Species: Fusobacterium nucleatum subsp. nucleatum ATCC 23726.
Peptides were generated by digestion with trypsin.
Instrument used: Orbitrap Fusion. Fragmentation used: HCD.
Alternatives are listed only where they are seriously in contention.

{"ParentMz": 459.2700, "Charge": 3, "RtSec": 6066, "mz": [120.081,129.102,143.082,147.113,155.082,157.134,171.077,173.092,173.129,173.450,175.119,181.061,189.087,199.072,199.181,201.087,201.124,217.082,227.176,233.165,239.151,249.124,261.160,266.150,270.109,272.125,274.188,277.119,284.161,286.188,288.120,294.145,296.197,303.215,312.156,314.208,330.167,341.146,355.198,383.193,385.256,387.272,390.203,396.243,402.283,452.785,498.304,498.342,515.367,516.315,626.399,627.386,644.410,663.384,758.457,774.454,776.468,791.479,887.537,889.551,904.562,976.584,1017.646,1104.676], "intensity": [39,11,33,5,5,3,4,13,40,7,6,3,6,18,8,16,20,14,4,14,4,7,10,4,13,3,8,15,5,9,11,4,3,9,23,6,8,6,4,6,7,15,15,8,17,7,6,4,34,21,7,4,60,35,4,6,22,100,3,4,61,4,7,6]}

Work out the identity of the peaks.
791.479 is y6, 904.562 is y7, 644.410 is y5, 173.129 is int. SI-CO, 120.081 is F immonium, 515.367 is y4, 143.082 is b2, 312.156 is int. ESI-H2O, 201.124 is int. SI, 199.072 is int. ES-H2O, 402.283 is y3, 201.087 is int. AE, 277.119 is int. FE, 390.203 is int. LFE, 233.165 is int. LF-CO, 217.082 is int. ES, 270.109 is int. AES-H2O, 173.092 is int. AE-CO, 288.120 is int. AES, 129.102 is y1-H2O, 261.160 is int. LF, 286.188 is y2-NH3, 303.215 is y2, 330.167 is int. ESI, 396.243 is y6++, 199.181 is int. IL-CO, 626.399 is y5-H2O, 452.785 is y7++, 1017.646 is y8, 385.256 is y3-NH3, 249.124 is int. FE-CO, 314.208 is int. SIL, 1104.676 is y9, 498.304 is int. EIVR, 341.146 is b4-H2O, 774.454 is y6-NH3, 189.087 is int. ES-CO, 147.113 is y1, 627.386 is y5-NH3, 227.176 is int. IL, 498.342 is y4-NH3, 296.197 is int. SIL-H2O, 887.537 is y7-NH3, 272.125 is b3

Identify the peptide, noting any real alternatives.
AAESILFEIVRK
Reliability: 99%
Alternatives: none in contention

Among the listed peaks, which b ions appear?
b2 and b3.

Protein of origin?
Beta-eliminating lyase (tnaA, D5RF17), residues 150 to 161.

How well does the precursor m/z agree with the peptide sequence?
That is an error of +0.8 ppm, since the calculated m/z is 459.2696.